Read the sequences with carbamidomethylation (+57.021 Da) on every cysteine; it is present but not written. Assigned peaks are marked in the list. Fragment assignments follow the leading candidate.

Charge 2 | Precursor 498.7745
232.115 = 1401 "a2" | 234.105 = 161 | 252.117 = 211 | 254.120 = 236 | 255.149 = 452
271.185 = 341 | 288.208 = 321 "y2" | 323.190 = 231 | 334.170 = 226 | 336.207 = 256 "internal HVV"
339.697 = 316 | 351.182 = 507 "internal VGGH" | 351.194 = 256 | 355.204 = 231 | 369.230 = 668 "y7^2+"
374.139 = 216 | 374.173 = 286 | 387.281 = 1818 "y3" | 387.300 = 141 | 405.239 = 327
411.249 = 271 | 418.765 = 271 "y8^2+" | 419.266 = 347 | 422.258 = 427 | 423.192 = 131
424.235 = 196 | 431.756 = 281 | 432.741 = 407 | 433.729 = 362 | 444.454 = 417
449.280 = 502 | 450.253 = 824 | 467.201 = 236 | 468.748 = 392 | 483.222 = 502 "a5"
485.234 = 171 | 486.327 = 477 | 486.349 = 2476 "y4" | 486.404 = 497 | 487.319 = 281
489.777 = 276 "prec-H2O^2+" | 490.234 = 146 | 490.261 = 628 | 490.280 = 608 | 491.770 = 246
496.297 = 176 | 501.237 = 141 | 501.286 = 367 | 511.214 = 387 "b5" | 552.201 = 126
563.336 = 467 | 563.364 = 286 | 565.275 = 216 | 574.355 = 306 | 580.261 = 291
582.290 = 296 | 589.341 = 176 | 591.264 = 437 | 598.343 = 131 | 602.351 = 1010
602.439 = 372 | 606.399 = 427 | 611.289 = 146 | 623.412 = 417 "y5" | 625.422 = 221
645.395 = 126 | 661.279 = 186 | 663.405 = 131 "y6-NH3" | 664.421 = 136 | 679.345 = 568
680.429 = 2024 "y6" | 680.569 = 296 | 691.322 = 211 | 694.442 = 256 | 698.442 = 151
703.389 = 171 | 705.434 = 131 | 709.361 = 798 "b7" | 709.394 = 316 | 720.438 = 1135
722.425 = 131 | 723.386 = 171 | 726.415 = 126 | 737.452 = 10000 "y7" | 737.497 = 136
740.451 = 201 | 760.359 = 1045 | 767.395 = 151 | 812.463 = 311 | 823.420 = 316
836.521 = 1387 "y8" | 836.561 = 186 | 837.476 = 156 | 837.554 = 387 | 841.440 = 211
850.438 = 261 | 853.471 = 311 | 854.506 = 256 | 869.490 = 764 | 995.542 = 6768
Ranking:
- CVGGHVVLR, probability 99%
Formula: C42H73N15O11S; Mass error: +1.0 ppm; Order not shown by the fragments: L8-R9

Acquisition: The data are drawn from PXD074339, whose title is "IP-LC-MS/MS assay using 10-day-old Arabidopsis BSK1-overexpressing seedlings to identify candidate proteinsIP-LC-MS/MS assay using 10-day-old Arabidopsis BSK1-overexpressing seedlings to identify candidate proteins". In terms of species, the sample is from Arabidopsis thaliana. Experimental condition: material: seedlings; time: 10 days; extract: anti-GFP immunoprecipitation. Protease: trypsin. MS/MS on timsTOF Pro, fragmentation by CID.